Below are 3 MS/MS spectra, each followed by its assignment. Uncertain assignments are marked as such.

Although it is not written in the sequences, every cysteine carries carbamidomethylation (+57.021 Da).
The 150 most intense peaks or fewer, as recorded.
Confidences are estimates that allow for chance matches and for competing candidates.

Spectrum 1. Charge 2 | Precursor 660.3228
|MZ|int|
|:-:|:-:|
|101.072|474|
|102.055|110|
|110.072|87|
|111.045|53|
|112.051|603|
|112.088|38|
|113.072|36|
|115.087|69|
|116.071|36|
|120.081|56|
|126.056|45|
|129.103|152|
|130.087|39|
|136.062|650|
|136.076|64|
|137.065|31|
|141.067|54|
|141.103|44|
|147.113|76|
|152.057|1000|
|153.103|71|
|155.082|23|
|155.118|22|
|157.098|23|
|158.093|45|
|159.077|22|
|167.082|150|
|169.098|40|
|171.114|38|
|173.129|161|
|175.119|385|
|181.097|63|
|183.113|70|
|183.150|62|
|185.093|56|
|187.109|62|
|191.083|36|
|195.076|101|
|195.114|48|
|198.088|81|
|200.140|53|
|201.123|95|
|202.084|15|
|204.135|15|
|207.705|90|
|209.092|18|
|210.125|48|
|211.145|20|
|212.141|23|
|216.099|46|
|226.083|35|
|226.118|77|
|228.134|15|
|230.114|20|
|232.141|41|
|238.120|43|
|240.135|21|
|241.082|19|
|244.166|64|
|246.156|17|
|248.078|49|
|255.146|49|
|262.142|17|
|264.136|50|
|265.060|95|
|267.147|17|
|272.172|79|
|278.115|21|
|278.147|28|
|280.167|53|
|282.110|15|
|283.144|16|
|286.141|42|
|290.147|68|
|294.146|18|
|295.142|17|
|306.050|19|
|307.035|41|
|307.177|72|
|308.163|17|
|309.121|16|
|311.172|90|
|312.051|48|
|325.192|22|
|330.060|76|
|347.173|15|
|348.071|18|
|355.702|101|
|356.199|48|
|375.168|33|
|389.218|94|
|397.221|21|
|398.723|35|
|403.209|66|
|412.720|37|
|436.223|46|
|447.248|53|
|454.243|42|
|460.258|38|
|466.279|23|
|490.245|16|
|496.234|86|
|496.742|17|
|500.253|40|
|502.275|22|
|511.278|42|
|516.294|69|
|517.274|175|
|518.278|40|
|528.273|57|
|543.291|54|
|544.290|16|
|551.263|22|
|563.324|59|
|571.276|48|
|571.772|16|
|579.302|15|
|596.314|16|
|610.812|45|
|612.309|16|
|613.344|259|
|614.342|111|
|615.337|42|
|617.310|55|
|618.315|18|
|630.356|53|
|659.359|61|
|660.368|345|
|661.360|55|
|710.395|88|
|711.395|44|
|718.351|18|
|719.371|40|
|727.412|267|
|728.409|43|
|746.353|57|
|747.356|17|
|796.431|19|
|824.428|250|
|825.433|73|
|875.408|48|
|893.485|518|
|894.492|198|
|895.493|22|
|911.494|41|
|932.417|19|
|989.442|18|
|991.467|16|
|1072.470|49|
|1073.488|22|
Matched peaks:
mz,ion
101.072,immonium Q
112.088,immonium R-NH3
158.093,y1-NH3
173.129,a2
175.119,y1
183.113,b2-H2O
201.123,b2
290.147,y2
311.172,b3-H2O
389.218,y3
398.723,y7-H3PO4^2
447.248,y8-H3PO4^2
496.234,y8^2
500.253,y4-NH3
511.278,y9-H3PO4^2
517.274,y4
518.278,y4 13C
551.263,y9-H2O^2
630.356,y5
710.395,y6-NH3
711.395,y6-NH3 13C
727.412,y6
728.409,y6 13C
796.431,y7-H3PO4
893.485,y8-H3PO4
894.492,y8-H3PO4 13C
895.493,y8-H3PO4 13C2
991.467,y8
Plausible peptides:
- LSQPS[Phospho]PIQVDR | very high
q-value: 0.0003 | Taxon: Neurospora crassa

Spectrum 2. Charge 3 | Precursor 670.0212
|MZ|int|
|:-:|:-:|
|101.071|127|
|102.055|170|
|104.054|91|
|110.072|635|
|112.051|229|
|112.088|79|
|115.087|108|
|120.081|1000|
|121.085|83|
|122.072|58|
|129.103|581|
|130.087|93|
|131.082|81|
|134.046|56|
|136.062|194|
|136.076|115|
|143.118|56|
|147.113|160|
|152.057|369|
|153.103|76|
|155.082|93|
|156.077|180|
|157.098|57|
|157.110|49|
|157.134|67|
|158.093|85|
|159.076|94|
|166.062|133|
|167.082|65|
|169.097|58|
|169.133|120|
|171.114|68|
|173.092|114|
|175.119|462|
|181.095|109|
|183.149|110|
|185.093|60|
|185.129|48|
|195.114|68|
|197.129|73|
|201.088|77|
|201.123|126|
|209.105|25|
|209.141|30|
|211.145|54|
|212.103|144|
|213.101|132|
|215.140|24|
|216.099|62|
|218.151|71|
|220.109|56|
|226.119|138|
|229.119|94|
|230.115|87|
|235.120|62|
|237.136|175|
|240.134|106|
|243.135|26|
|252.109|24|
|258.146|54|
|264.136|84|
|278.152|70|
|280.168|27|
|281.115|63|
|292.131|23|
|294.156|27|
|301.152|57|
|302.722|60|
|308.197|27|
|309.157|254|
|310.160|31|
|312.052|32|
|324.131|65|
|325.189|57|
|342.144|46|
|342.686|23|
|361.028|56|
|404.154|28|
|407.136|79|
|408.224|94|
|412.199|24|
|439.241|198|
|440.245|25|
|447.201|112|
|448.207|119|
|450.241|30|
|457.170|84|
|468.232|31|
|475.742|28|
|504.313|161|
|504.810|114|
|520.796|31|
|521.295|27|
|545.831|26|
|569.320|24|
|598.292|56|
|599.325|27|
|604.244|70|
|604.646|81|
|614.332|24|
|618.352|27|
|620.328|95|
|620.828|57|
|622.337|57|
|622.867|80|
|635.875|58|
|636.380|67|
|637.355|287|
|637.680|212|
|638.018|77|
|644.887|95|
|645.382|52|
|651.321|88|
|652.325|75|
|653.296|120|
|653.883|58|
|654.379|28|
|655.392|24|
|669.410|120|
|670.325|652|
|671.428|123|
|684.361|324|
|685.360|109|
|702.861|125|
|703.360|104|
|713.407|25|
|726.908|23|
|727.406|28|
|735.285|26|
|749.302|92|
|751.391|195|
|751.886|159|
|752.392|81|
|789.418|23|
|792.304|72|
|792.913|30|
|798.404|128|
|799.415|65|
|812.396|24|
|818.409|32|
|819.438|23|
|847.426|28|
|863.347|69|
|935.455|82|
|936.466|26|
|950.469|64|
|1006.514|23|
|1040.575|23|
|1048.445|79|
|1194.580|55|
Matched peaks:
mz,ion
101.071,immonium Q
110.072,immonium H
112.088,immonium R-NH3
131.082,a2
157.110,y1-H2O
158.093,y1-NH3
159.076,b2
175.119,y1
212.103,b3-H2O
230.115,b3
301.152,b4
504.313,y9^2
504.810,y9^2 13C
545.831,y10-H3PO4^2
622.337,b7
637.355,p-H3PO4^3
644.887,y12-H3PO4^2
655.392,y6
713.407,y13-H3PO4^2
789.418,y14-NH3^2
Plausible peptides:
- ASAALAHPTT[Phospho]PVRPQAALR | moderate
- ASAALAHPT[Phospho]TPVRPQAALR | very low
Taxon: Neurospora crassa

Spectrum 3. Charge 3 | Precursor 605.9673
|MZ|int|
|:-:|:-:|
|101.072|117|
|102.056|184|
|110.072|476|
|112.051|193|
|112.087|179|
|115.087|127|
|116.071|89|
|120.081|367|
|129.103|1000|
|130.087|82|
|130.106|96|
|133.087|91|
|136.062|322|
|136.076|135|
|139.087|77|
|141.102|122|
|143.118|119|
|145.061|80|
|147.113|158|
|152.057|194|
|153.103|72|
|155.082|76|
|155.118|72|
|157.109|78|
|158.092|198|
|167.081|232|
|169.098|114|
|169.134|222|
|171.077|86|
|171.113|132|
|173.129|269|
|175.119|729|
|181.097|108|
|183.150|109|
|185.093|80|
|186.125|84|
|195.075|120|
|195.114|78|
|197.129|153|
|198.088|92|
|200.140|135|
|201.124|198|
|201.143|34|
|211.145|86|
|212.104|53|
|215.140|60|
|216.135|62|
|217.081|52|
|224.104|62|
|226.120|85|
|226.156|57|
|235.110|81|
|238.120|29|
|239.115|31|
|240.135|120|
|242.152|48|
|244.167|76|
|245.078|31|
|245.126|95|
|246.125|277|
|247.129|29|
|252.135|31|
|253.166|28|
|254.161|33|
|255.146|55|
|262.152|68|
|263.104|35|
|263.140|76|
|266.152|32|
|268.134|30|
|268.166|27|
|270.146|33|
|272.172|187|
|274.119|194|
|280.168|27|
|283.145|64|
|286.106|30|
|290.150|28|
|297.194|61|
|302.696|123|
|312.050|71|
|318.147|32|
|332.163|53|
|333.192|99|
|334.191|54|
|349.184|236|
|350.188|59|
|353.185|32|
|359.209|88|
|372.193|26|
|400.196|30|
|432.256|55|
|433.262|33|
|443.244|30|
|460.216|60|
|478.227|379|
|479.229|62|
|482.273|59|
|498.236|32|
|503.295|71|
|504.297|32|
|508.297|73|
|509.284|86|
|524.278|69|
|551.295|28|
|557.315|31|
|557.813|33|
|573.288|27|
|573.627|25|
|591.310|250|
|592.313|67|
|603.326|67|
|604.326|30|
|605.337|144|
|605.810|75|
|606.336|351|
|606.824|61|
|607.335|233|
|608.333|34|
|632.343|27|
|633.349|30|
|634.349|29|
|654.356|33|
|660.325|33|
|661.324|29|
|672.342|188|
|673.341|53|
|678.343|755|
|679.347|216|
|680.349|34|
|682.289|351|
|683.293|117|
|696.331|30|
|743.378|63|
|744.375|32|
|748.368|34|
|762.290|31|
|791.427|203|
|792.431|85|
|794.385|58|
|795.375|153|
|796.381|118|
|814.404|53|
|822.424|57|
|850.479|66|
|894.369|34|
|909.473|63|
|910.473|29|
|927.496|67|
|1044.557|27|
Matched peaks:
mz,ion
102.056,immonium E
112.087,immonium R-NH3
145.061,b2
157.109,y1-H2O
158.092,y1-NH3
175.119,y1
198.088,b3-H2O
245.126,y2-NH3
262.152,y2
349.184,y3
350.188,y3 13C
460.216,y4-H2O
478.227,y4
479.229,y4 13C
498.236,b6-H3PO4
591.310,y5
592.313,y5 13C
678.343,y6
679.347,y6 13C
680.349,y6 13C2
791.427,y7
792.431,y7 13C
814.404,b9-H3PO4
894.369,b9-H2O
927.496,b10-H3PO4
Plausible peptides:
- GSANVS[Phospho]KTSLISIESSR | low
- GSANVSKTS[Phospho]LISIESSR | very low
- GSANVSKT[Phospho]SLISIESSR | very low
- GS[Phospho]ANVSKTSLISIESSR | very low
Taxon: Neurospora crassa

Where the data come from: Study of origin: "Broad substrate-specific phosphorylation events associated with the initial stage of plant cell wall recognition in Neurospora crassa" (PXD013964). The sample under study is from Neurospora crassa. Sample details: strain: FGSC 2489; genotype: wild type; medium: Vogel's salts, pre-grown on 2% sucrose; treatment: D-glucose; dose: 2 mM; time: 2 minute; extract: IMAC phosphopeptide enrichment. Digestion protease: trypsin. The instrument was Q Exactive.